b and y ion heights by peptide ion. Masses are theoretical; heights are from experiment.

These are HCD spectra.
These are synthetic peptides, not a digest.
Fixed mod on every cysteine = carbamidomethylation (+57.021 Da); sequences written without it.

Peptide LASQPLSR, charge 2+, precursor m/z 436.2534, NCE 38
175.119	42	y1+
185.128	2	b2+
236.648	5	y4++
262.151	8	y2+
272.160	7	b3+
375.235	7	y3+
472.288	100	y4+
600.346	15	y5+

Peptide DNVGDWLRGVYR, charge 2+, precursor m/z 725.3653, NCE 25
175.119	8	y1+
230.077	6	b2+
329.146	2	b3+
338.182	2	y2+
475.272	56	y7++
494.272	4	y4+
532.785	1	y8++
561.296	1	y9++
610.830	3	y10++
667.852	100	y11++
956.458	2	b8+
1112.548	2	b10+
1275.612	5	b11+

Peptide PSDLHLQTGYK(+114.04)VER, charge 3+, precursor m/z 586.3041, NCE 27
175.119	10	y1+
185.092	10	b2+
275.635	10	b5++
300.119	11	b3+
304.162	7	y2+
323.188	4	y4++
332.177	6	b6++
396.206	28	b7++
403.230	14	y3+
404.719	6	y5++
413.203	3	b4+
433.230	7	y6++
446.730	5	b8++
475.241	5	b9++
483.754	10	y7++
547.783	3	y8++
550.262	23	b5+
604.325	6	y9++
645.368	17	y4+
663.346	17	b6+
672.855	20	y10++
677.841	10	b11++
729.397	20	y11++
786.910	28	y12++
791.405	9	b7+
791.897	4	b13++
808.431	13	y5+
830.426	100	y13++
865.453	33	y6+
949.474	9	b9+
966.500	42	y7+
1094.559	21	y8+
1207.643	11	y9+

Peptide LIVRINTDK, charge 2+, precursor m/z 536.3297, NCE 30
147.113	73	y1+
227.175	28	b2+
262.140	25	y2+
363.187	13	y3+
423.246	11	y7++
477.230	7	y4+
479.788	22	y8++
482.345	8	b4+
590.314	3	y5+
595.429	4	b5+
709.472	15	b6+
746.416	7	y6+
810.520	17	b7+
845.484	60	y7+
925.547	100	b8+
958.568	9	y8+

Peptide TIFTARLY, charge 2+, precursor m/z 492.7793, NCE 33
182.081	9	y1+
215.139	16	b2+
451.266	2	y3+
522.303	9	y4+
623.351	24	y5+
770.420	100	y6+

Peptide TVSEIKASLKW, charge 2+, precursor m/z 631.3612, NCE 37
201.123	100	b2+
205.097	60	y1+
288.155	20	b3+
333.192	45	y2+
417.198	32	b4+
423.266	3	y7++
446.276	5	y3+
530.282	12	b5+
531.303	15	y9++
533.308	14	y4+
604.345	21	y5+
729.414	49	b7+
732.440	32	y6+
816.446	11	b8+
845.524	19	y7+
929.530	4	b9+
974.567	8	y8+
1061.599	54	y9+

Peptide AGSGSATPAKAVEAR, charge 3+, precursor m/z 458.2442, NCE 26
129.066	27	b2+
175.119	3	y1+
188.103	3	y3++
216.098	11	b3+
246.156	25	y2+
273.119	2	b4+
337.203	7	y6++
360.151	2	b5+
372.722	2	y7++
375.199	11	y3+
421.248	49	y8++
471.772	33	y9++
474.267	12	y4+
507.291	23	y10++
545.304	26	y5+
550.807	51	y11++
579.317	92	y12++
622.833	100	y13++
651.344	97	y14++
673.399	7	y6+
744.436	5	y7+
841.489	35	y8+
942.537	5	y9+

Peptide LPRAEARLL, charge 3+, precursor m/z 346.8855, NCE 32
132.102	3	y1+
245.186	2	y2+
397.735	2	b7++
414.756	7	y7++
463.283	100	y8++
472.324	10	y4+
601.367	3	y5+
672.404	15	y6+

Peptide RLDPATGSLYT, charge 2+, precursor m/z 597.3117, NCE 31
120.066	39	y1+
277.158	5	b5++
283.129	41	y2+
327.682	10	b6++
385.219	28	b3+
399.709	8	b8++
553.309	14	b5+
654.357	10	b6+
711.378	11	b7+
798.410	46	b8+
911.495	100	b9+
1074.558	12	b10+

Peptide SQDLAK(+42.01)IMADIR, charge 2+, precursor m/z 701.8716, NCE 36
175.119	16	y1+
216.098	28	b2+
288.203	100	y2+
331.125	58	b3+
403.230	6	y3+
444.209	5	b4+
474.267	8	y4+
515.246	3	b5+
605.308	30	y5+
685.352	2	b6+
718.392	40	y6+
888.497	46	y7+
959.534	53	y8+
1072.618	19	y9+
1187.645	39	y10+

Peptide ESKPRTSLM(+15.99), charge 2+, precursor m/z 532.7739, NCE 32
166.053	64	y1+
217.082	2	b2+
279.137	6	y2+
360.689	2	y6++
424.737	12	y7++
468.253	9	y8++
623.318	4	y5+
720.371	100	y6+
786.410	4	b7+
848.466	6	y7+
899.495	14	b8+
935.498	1	y8+

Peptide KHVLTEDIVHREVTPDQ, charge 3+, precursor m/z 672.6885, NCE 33
147.076	89	y1+
262.103	36	y2+
266.161	29	b2+
359.156	100	y3+
365.230	22	b3+
412.219	7	b7++
460.204	22	y4+
468.761	2	b8++
478.314	9	b4+
491.241	5	y8++
540.775	3	y9++
559.272	2	y5+
579.361	4	b5+
586.825	1	b10++
597.317	3	y10++
654.831	2	y11++
664.875	5	b11++
708.404	3	b6+
729.397	15	b12++
769.876	3	y13++
778.931	18	b13++
823.431	16	b7+
826.418	5	y14++
829.455	20	b14++
844.416	11	y7+
875.952	7	y15++
935.495	16	b16++
936.515	12	b8+
944.482	5	y16++
981.475	18	y8+
1035.583	5	b9+
1080.543	8	y9+
1193.627	3	y10+